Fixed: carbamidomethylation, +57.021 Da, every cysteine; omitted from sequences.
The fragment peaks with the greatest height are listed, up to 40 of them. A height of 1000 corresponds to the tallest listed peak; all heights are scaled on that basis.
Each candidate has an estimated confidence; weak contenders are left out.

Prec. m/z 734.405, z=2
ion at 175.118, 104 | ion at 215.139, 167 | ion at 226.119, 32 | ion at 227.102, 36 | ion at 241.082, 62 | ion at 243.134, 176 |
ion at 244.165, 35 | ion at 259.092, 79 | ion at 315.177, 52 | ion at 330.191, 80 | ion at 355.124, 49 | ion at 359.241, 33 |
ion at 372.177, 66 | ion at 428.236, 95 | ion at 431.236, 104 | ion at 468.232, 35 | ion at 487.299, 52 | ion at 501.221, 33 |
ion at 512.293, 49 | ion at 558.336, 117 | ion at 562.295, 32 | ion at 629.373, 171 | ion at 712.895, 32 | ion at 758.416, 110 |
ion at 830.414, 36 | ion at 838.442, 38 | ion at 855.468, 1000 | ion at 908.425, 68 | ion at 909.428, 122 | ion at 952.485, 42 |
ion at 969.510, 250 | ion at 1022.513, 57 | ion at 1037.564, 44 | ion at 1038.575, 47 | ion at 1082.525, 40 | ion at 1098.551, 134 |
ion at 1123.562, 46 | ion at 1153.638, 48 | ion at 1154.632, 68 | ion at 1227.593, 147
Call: TGRPLIGINDGAGAR
Estimated confidence: good
Modifications: none
Monoisotopic mass: 1466.7954 Da
Matched intensity: 13%
Neutral mass: 1466.795 Da
Matched peaks:
ion	m/z
y1	175.12
y5	431.24
y9	830.41
y12	1153.64
b3	315.18
b10	1037.56
y11-H2O	1038.58
y12+i	1154.63

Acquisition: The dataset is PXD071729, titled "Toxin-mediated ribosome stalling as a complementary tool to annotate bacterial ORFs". The sample comes from Mycobacterium tuberculosis H37Rv. Cleavage enzyme: trypsin. Measurements were performed with Orbitrap Eclipse as the instrument.